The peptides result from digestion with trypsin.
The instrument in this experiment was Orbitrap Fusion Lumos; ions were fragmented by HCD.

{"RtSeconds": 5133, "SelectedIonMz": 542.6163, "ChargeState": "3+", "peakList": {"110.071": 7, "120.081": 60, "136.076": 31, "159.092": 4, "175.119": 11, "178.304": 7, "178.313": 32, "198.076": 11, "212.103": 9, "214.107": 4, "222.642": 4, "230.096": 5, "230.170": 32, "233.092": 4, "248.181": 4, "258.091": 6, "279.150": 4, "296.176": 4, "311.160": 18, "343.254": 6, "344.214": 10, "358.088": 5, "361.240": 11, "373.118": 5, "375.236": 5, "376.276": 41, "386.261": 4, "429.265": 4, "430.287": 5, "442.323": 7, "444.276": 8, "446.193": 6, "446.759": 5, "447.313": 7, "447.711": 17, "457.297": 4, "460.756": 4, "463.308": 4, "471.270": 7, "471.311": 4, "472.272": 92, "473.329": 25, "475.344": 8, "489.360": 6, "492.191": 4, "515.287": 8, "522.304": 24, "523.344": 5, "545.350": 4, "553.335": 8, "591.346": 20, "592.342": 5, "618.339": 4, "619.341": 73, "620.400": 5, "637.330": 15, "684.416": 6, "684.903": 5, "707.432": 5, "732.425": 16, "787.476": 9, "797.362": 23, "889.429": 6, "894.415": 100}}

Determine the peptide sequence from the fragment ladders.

The precursor at m/z 542.6163, charge 3+, has a neutral mass of 1624.827 Da.

y-ion ladder, read starting at the C-terminus, from H2O plus a proton (19.018):
y1 175.119: +156.101 = R
y3 375.236: +200.117 = perhaps L/I + S, or T + V (order unknown)
y4 522.304: +147.068 = F
y5 637.330: +115.026 = D
y6 797.362: +160.032 = C(+57.02)
y7 894.415: +97.053 = P
Step from the final y ion to the whole peptide (MH+): 731.42 = a stretch of undetermined residues

b series, N-terminal end first, starting from the mass of a proton (1.007):
b1 344.214: +343.207 = N with the terminal +229.16
b2 472.272: +128.058 = Q
b3 619.341: +147.069 = F
b4 732.425: +113.084 = L/I

These singly charged ions give only part of the sequence: [TMT6plex]-NQFLPC[Carbamidomethyl]DF[gap 200.117]R. L stands for leucine or isoleucine, which have the same mass.

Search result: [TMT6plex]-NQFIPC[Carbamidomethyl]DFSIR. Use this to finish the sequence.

- SI: calculated 200.116, observed 200.117
The peptide's calculated mass is 1624.823 Da.

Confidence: firm
Peak labels: imm. F = 120.081, y1+ = 175.119, internal PC[Carbamidomethyl]-CO = 230.096, tag ion = 230.170, internal PC[Carbamidomethyl] = 258.091, b1+ = 344.214, internal PC[Carbamidomethyl]D = 373.118, y3+ = 375.236, a2+ = 444.276, y7++ = 447.711, b2+ = 472.272, y4+ = 522.304, a3+ = 591.346, b3+ = 619.341, y5+ = 637.330, b4+ = 732.425, y6+ = 797.362, y7+ = 894.415